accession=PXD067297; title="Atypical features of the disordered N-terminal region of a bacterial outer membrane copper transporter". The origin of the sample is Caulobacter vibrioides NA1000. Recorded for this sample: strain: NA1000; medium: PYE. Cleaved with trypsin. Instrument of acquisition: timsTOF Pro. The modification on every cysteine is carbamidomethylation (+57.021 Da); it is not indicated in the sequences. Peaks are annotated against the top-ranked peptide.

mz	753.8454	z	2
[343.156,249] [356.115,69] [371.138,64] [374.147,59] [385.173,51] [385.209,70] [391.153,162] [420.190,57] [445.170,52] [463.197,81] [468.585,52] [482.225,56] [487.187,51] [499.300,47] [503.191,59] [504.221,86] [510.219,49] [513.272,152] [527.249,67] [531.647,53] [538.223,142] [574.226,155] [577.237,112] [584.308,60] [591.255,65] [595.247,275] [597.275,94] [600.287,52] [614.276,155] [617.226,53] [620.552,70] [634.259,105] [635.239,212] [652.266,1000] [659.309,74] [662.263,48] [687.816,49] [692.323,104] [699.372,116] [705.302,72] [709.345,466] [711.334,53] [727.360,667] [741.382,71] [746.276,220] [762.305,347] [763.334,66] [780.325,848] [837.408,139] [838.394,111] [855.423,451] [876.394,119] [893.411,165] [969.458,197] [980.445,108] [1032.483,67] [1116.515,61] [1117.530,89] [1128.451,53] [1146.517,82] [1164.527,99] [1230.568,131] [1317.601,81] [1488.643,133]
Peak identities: 391.15 is y4; 538.22 is y5 +F; 595.25 is y6 +G; 652.27 is y7 +G; 780.33 is y8 +Q; 893.41 is y9 +I; 980.45 is y10 +S; 1164.53 is y12 +PS; 343.16 is b3 +LND; 527.25 is b5 +PS; 614.28 is b6 +S; 727.36 is b7 +I; 855.42 is b8 +Q; 969.46 is b10 +GG; 1116.52 is b11 +F; 1230.57 is b12 +N; 1317.60 is b13 +S; 577.24 is y6-H2O; 634.26 is y7-H2O; 635.24 is y7-NH3; 762.31 is y8-H2O; 876.39 is y9-NH3; 1146.52 is y12-H2O; 510.22 is b5-NH3; 709.35 is b7-H2O; 837.41 is b8-H2O; 838.39 is b8-NH3; 385.21 is internal PSSI
Top hit: LNDPSSIQGGFNSGN
Match confidence: secure
PTMs: none
Molecular formula: C62H95N19O25
Calculated monoisotopic mass: 1505.6746 Da
Error: +1.1 ppm
Explained intensity: 71%
Protein match: Vitamin B12 receptor (CCNA_01826, A0A0H3C7I0)
Residues: 121-135
Observed mass: 1505.676 Da
Residues the ladder does not order: L1-D3, P4-S5, G14-N15